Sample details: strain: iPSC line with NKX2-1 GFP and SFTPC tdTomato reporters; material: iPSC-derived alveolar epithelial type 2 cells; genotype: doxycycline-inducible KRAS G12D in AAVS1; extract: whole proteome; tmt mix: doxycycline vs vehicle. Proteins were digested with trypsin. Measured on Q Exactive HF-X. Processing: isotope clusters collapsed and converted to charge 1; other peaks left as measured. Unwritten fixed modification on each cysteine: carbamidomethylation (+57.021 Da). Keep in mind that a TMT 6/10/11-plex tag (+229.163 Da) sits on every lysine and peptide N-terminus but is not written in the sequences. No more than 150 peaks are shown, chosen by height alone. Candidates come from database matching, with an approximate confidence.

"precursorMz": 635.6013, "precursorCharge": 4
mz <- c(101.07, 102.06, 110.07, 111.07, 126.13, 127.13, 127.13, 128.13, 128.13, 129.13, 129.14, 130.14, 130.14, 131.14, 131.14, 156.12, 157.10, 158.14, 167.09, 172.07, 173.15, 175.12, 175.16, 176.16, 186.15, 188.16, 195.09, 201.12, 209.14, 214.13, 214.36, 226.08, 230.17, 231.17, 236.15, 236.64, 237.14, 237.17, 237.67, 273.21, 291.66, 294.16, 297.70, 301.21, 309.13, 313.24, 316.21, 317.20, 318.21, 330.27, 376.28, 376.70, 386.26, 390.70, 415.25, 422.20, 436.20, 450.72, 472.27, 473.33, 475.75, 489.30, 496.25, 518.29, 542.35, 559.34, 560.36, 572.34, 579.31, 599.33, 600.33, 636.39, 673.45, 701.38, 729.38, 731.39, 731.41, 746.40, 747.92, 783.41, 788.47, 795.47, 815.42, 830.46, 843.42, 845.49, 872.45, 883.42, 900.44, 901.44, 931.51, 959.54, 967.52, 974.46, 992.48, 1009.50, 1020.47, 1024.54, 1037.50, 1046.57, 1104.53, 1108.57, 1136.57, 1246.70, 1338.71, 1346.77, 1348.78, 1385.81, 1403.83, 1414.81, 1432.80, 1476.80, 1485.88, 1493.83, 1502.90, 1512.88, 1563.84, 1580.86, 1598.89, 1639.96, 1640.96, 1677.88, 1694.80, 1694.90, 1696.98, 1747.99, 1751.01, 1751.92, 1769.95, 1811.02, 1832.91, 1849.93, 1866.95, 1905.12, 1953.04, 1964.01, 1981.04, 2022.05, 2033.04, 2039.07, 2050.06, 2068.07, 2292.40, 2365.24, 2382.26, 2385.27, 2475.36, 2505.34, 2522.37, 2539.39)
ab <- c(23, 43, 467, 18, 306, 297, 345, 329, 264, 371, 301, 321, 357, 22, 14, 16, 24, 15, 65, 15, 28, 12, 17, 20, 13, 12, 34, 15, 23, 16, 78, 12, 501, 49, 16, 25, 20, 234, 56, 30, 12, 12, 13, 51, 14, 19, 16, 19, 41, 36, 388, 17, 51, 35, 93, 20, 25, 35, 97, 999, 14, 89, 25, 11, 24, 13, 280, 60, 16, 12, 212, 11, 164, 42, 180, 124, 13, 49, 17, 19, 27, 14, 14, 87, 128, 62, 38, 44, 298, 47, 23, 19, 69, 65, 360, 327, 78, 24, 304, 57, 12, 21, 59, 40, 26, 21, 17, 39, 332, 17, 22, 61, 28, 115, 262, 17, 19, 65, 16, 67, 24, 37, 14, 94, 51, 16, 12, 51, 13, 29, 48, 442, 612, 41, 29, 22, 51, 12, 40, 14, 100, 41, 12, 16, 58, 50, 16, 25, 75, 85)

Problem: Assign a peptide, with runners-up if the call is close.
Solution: ANGQENGHVKSNGDLSPK
Reliability: 99%

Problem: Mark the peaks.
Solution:
mz,ion
101.07,imm Q
102.06,imm E
110.07,imm H
111.07,imm H M+1
126.13,reporter
127.13,reporter
127.13,reporter
128.13,reporter
128.13,reporter
129.13,reporter
129.14,reporter
130.14,reporter
130.14,reporter
131.14,reporter
131.14,reporter
167.09,internal-GH-CO
172.07,internal-NG
195.09,internal-GH
201.12,internal-LS
209.14,internal-HV-CO
230.17,whole tag
231.17,whole tag M+1
237.14,internal-HV
237.17,y2^2+
237.67,y2^2+ M+1
273.21,a1
294.16,internal-GHV
301.21,b1
309.13,internal-NGH
376.28,y1
415.25,b2
472.27,b3
473.33,y2
542.35,y3-H2O
559.34,internal-KSN
560.36,y3
572.34,a4
600.33,b4
673.45,y4
701.38,a5
729.38,b5
788.47,y5
815.42,a6
843.42,b6
845.49,y6
872.45,a7
883.42,b7-NH3
900.44,b7
901.44,b7 M+1
959.54,y7
1009.50,a8
1020.47,b8-NH3
1037.50,b8
1046.57,y8
1108.57,a9
1136.57,b9
1385.81,y9-H2O
1403.83,y9
1476.80,b10-NH3
1485.88,y10-NH3
1493.83,b10
1502.90,y10
1563.84,b11-NH3
1580.86,b11
1639.96,y11
1640.96,y11 M+1
1677.88,b12-NH3
1694.90,b12
1696.98,y12
1751.92,b13
1811.02,y13
1849.93,b14-NH3
1866.95,b14
2050.06,b16-NH3
2539.39,precursor

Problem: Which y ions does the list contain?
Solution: y1, y2, y3, y4, y5, y6, y7, y8, y9, y10, y11, y12 and y13.

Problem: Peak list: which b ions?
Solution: b1, b2, b3, b4, b5, b6, b7, b8, b9, b10, b11, b12, b13 and b14.